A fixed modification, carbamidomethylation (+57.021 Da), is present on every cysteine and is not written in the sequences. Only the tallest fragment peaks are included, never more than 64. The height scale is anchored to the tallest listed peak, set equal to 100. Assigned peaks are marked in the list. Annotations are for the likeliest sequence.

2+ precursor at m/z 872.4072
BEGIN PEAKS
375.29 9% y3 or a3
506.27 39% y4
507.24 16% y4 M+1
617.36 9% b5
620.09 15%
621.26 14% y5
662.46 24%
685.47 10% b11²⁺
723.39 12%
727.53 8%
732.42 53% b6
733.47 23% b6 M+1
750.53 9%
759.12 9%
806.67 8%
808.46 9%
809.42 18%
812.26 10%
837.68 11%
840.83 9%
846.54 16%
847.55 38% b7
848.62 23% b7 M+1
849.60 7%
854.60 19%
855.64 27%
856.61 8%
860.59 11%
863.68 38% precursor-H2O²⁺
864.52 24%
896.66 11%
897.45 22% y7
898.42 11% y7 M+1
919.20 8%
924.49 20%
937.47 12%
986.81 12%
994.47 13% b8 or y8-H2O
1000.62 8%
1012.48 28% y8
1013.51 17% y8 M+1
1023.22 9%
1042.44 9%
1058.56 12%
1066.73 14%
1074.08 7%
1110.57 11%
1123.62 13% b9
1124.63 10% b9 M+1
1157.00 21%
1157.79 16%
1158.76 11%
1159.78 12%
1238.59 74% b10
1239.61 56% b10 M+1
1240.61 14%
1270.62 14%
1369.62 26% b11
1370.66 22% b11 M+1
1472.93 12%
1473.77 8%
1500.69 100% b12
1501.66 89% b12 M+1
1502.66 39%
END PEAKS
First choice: RVFITDDFEDMMPK
Reliability: very high
Error: -0.5 ppm | Intensity explained: 58% | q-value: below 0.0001 | Order not shown by the fragments: R1-T5, F8-E9, P13-K14

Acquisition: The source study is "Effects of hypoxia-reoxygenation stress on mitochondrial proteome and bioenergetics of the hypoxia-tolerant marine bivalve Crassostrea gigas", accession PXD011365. The sample comes from Magallana gigas. Experimental condition: material: gill mitochondria; extract: phosphoprotein-enriched mitochondrial proteins. Enzymatic digestion was performed using trypsin. MS2 resolution: low (0.5 m/z tolerance).